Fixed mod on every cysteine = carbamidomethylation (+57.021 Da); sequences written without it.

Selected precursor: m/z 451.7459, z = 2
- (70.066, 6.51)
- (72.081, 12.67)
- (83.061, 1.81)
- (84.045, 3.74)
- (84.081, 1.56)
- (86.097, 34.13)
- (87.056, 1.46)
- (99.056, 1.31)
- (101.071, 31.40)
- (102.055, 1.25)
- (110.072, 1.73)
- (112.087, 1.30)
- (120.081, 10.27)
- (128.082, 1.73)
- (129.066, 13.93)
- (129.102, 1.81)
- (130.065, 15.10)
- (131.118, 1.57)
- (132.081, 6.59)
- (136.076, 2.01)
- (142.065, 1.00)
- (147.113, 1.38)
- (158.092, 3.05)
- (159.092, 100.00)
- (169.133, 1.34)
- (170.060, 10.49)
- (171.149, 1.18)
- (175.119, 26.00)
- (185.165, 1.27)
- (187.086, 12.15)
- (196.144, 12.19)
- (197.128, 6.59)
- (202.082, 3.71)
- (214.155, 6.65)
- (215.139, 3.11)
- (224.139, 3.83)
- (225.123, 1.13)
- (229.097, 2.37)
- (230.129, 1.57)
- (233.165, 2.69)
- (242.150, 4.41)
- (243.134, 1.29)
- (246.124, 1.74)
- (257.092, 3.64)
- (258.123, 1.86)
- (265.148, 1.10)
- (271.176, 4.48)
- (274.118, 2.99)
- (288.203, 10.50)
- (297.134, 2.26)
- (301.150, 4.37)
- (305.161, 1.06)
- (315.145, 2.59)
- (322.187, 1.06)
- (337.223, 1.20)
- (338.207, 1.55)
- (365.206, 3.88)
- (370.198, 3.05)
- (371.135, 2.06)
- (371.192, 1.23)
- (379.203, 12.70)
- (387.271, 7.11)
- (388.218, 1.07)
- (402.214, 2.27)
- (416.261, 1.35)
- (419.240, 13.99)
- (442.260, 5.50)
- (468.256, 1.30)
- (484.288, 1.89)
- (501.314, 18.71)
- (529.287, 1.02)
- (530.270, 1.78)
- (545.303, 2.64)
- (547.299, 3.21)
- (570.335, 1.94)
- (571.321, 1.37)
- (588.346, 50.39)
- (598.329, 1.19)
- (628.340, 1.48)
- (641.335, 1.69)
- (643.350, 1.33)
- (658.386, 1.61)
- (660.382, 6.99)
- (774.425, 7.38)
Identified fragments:
  175.119 y1
  288.203 y2
  387.271 y3
  501.314 y4
  588.346 y5
  774.425 y6
  129.066 b2
  315.145 b3
  158.092 y1-NH3
  271.176 y2-NH3
  484.288 y4-NH3
  570.335 y5-H2O
  571.321 y5-NH3
  379.203 y6-NH3++
  297.134 b3-H2O
  101.071 a2
  202.082 internal SN
  230.129 internal AW-CO
  246.124 internal WS-CO
  258.123 internal AW
  274.118 internal WS
  301.150 internal SNV
  72.081 immonium V
  86.097 immonium L/I
  87.056 immonium N
  112.087 immonium R-NH3
  159.092 immonium W
Rank 1: GAWSNVLR (confidence 65%) / GAWSNVIR (confidence 35%)
Leucine and isoleucine cannot be told apart here.
Precursor neutral mass: 901.477 Da

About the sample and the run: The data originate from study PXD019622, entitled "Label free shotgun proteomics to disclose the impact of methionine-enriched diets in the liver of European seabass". The specimen is from Dicentrarchus labrax. Experimental condition: material: liver; time: 85 days of feeding. Protein digestion was performed with trypsin. Spectrometer: Q Exactive.